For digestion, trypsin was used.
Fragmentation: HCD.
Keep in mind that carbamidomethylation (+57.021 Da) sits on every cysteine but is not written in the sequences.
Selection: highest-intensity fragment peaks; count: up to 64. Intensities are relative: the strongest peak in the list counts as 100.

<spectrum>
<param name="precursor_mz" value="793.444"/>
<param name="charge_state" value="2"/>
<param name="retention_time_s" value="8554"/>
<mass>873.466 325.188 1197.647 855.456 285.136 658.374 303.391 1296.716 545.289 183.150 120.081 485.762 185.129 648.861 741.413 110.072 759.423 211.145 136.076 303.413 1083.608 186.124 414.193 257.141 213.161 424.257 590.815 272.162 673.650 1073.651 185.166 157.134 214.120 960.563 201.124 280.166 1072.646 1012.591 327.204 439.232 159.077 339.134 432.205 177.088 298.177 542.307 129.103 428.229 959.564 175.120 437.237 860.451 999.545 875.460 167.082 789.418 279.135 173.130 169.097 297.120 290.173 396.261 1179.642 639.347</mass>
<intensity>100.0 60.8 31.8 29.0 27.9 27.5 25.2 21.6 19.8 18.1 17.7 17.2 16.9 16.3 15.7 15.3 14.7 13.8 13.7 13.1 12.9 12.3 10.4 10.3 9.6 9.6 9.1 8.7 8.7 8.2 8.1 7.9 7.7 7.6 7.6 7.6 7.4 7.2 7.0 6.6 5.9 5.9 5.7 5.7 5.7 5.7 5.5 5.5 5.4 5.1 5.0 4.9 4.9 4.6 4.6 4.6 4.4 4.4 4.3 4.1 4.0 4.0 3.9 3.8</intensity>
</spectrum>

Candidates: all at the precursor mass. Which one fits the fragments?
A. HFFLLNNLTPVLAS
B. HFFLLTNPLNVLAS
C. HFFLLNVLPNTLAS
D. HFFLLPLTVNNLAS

B, that is, HFFLLTNPLNVLAS. Counting the matched b and y ions gives 10 for A, 15 for B, 8 for C and 8 for D.

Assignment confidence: confident
Ions assigned: 110.07 H immonium, 120.08 F immonium, 157.13 internal-LA-CO, 159.08 y2-H2O, 177.09 y2, 183.15 internal-PL-CO, 185.13 internal-LA, 185.17 internal-VL-CO, 186.12 internal-NV-CO, 211.15 internal-PL, 213.16 internal-VL, 214.12 internal-NV, 257.14 a2, 272.16 y3-H2O, 285.14 b2, 290.17 y3, 325.19 internal-NPL, 327.20 internal-LNV, 414.19 b3-H2O, 424.26 internal-PLNV, 428.23 b7-H2O²⁺, 432.21 b3, 437.24 b7²⁺, 439.23 internal-NPLN, 485.76 b8²⁺, 542.31 b9²⁺, 545.29 b4, 590.82 b10-NH3²⁺, 648.86 b11²⁺, 658.37 b5, 741.41 b6-H2O, 759.42 b6, 855.46 b7-H2O, 873.47 b7, 1083.61 b9, 1179.64 b10-H2O, 1197.65 b10, 1296.72 b11